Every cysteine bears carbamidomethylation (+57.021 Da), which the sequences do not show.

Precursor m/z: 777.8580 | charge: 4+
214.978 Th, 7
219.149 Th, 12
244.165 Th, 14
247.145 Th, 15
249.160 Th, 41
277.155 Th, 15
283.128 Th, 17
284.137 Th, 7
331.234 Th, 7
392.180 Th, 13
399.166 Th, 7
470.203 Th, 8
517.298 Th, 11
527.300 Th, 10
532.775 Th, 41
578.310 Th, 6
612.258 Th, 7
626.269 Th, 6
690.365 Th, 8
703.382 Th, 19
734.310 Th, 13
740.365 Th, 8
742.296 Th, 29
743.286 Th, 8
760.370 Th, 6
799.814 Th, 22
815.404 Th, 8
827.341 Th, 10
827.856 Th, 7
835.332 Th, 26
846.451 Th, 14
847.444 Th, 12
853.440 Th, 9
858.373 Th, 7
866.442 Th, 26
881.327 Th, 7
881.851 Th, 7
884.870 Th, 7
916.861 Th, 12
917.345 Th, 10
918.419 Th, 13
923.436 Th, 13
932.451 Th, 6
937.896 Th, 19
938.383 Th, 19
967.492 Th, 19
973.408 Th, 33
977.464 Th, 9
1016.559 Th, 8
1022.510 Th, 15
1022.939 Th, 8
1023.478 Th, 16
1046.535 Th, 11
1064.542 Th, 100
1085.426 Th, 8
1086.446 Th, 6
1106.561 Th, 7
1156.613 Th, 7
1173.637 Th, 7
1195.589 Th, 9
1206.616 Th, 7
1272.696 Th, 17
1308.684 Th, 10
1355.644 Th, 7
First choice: IYDPDSDNPAHHNPWDAVPTYWADLAK - 90%
Formula: C142H194N36O44 | Mass error: -0.7 ppm | Intensity explained: 44% | Backbone bonds with an ion: 10 of 26 | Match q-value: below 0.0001 | Protein match: Spherulation-specific family 4 (Esi_0011_0151, D8LCQ3) | Species: Ectocarpus siliculosus | Precursor neutral mass: 3107.403 Da | Order not fixed by the main ion series: I1-Y2, P4-D16, A23-D24, L25-K27
Identified fragments: 331.234 -> y3 | 517.298 -> y5 | 703.382 -> y6 | 866.442 -> y7 | 967.492 -> y8 | 1064.542 -> y9 | 532.775 -> y9^2 | 277.155 -> b2 | 392.180 -> b3 | 937.896 -> b16^2 | 973.408 -> b17^2 | 1022.939 -> b18^2 | 1046.535 -> y9-H2O | 249.160 -> a2 | 284.137 -> internal PW | 399.166 -> internal PWD | 470.203 -> internal PWDA | 734.310 -> internal PTYWAD

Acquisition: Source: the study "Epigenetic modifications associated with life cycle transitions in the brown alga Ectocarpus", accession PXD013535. Sample from Ectocarpus siliculosus. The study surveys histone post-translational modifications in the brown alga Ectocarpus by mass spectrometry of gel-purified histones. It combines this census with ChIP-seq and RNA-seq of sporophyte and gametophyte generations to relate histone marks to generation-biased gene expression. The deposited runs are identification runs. Sample details: strain: Ec32; material: histones from isolated nuclei; extract: acid-extracted histones, SDS-PAGE gel band, protease digest. The protein sample was treated with trypsin for digestion. The instrument in this experiment was Q Exactive HF-X; ions were fragmented by HCD.